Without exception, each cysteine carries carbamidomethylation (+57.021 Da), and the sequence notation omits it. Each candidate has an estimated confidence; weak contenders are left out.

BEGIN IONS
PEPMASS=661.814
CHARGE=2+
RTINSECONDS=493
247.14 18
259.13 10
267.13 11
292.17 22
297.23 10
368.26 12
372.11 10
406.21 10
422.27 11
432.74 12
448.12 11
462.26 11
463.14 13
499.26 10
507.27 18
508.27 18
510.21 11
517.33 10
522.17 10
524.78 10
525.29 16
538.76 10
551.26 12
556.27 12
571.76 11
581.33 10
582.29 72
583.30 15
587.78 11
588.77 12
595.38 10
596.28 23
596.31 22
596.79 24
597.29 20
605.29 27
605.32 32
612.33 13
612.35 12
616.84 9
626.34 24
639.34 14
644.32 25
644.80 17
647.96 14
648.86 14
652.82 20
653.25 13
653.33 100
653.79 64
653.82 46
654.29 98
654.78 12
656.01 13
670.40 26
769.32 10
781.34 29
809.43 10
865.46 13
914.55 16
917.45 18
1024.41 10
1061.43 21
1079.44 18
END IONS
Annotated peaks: y2 292.17, y3 406.21, b5-NH3 525.29, precursor-H2O^2 652.82, y5 653.25, precursor-NH3^2 653.79, b6 670.40, y6 781.34, b8 917.45, y8 1024.41
Peptide: KAVNEKSCNCL
Reliability: 99%
Backbone bonds with an ion: 5 of 10
From protein: Alpha-enolase (ENO1, P06733)
Protein positions: 330-340
Protein's organism: Homo sapiens
Observed mass: 1321.613 Da
Peptide ends: one end was not made by the enzyme

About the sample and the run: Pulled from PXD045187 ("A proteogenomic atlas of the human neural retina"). The analysed material came from Homo sapiens. Retina homogenised, reduced/alkylated, in-solution digestion with trypsin, chymotrypsin or LysC+AspN; Evosep One C18 (30 samples/day), timsTOF Pro 2, positive mode dda-PASEF. Conditions of this sample: material: neural retina; clinical group: healthy (no visual impairment). Digestion enzyme: chymotrypsin. Measurements were performed with timsTOF Pro 2 as the instrument. Low-resolution MS/MS; allow 0.5 m/z on fragment masses.